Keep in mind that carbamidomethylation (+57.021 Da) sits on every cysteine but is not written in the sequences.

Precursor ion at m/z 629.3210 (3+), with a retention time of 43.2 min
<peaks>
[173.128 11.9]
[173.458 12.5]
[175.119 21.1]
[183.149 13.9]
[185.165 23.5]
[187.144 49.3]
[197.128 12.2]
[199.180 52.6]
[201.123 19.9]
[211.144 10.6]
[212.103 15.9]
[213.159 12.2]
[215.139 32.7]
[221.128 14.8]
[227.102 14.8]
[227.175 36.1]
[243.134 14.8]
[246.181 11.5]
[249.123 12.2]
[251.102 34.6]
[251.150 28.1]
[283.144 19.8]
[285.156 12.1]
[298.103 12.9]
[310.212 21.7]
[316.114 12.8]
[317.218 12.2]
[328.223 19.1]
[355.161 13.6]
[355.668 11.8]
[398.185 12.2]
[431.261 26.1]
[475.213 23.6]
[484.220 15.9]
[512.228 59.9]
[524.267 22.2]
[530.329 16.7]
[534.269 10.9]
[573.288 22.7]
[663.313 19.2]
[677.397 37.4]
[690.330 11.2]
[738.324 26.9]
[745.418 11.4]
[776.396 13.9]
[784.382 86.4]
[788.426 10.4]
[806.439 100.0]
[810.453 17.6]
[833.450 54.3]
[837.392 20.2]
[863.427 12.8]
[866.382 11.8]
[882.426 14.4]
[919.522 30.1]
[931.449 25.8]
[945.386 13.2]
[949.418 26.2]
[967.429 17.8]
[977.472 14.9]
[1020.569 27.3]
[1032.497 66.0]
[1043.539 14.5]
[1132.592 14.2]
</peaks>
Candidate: LHM[+15.9949]NPEQTIEFVNAVK 0.99
PTMs: oxidation on M3
Elemental formula: C83H132N22O26S
Peak annotations:
<peaks>
[173.128 11.9] [?]
[173.458 12.5] [?]
[175.119 21.1] [?]
[183.149 13.9] [?]
[185.165 23.5] [?]
[187.144 49.3] [?]
[197.128 12.2] [?]
[199.180 52.6] [?]
[201.123 19.9] [?]
[211.144 10.6] [?]
[212.103 15.9] [?]
[213.159 12.2] [?]
[215.139 32.7] [?]
[221.128 14.8] [?]
[227.102 14.8] [?]
[227.175 36.1] [?]
[243.134 14.8] [?]
[246.181 11.5] [y2]
[249.123 12.2] [?]
[251.102 34.6] [?]
[251.150 28.1] [b2]
[283.144 19.8] [?]
[285.156 12.1] [int VNA]
[298.103 12.9] [?]
[310.212 21.7] [?]
[316.114 12.8] [?]
[317.218 12.2] [y3]
[328.223 19.1] [?]
[355.161 13.6] [int PEQ]
[355.668 11.8] [?]
[398.185 12.2] [b3]
[431.261 26.1] [y4]
[475.213 23.6] [b8-H2O^2]
[484.220 15.9] [b8^2]
[512.228 59.9] [b4]
[524.267 22.2] [?]
[530.329 16.7] [y5]
[534.269 10.9] [?]
[573.288 22.7] [?]
[663.313 19.2] [?]
[677.397 37.4] [y6]
[690.330 11.2] [?]
[738.324 26.9] [b6]
[745.418 11.4] [?]
[776.396 13.9] [?]
[784.382 86.4] [?]
[788.426 10.4] [y7-H2O]
[806.439 100.0] [y7]
[810.453 17.6] [?]
[833.450 54.3] [?]
[837.392 20.2] [?]
[863.427 12.8] [?]
[866.382 11.8] [b7]
[882.426 14.4] [?]
[919.522 30.1] [y8]
[931.449 25.8] [?]
[945.386 13.2] [?]
[949.418 26.2] [b8-H2O]
[967.429 17.8] [b8]
[977.472 14.9] [?]
[1020.569 27.3] [y9]
[1032.497 66.0] [?]
[1043.539 14.5] [?]
[1132.592 14.2] [?]
</peaks>

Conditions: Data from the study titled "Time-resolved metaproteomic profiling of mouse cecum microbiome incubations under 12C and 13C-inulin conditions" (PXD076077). The protease here was trypsin. Instrument = Orbitrap Fusion; fragmentation = HCD.